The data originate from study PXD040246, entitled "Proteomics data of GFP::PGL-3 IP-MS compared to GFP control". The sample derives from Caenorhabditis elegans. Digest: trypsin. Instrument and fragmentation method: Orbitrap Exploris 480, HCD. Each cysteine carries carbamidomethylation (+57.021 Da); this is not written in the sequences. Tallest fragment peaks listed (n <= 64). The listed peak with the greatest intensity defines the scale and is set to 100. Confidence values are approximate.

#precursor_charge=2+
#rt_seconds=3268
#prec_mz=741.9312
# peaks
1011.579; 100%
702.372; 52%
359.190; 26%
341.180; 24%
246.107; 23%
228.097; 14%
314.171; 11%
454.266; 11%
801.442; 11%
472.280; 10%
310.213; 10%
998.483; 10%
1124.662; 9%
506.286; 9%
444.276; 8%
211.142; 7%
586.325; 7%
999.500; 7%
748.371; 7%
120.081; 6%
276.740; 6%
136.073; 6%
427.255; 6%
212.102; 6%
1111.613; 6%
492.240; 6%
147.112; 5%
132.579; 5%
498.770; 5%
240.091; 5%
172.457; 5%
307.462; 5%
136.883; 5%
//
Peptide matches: {"SGTLLPLVPLGNSSK": "high"}
Modifications: none
Calculated monoisotopic mass: 1481.8453 Da
Precursor mass error: +1.7 ppm
Explained intensity: 71%
Bond coverage: 7 of 14
Observed mass: 1481.848 Da
Stretches of unproven order: S1-T3, P6-L7, P9-L10, G11-S14
Matched peaks:
* 147.112 = y_1
* 211.142 = internal LP
* 228.097 = b_3-H2O
* 246.107 = b_3
* 310.213 = internal PLV
* 341.180 = b_4-H2O
* 359.190 = b_4
* 454.266 = b_5-H2O
* 492.240 = y_5
* 506.286 = y_10^2+
* 702.372 = y_7
* 801.442 = y_8
* 1011.579 = y_10
* 1124.662 = y_11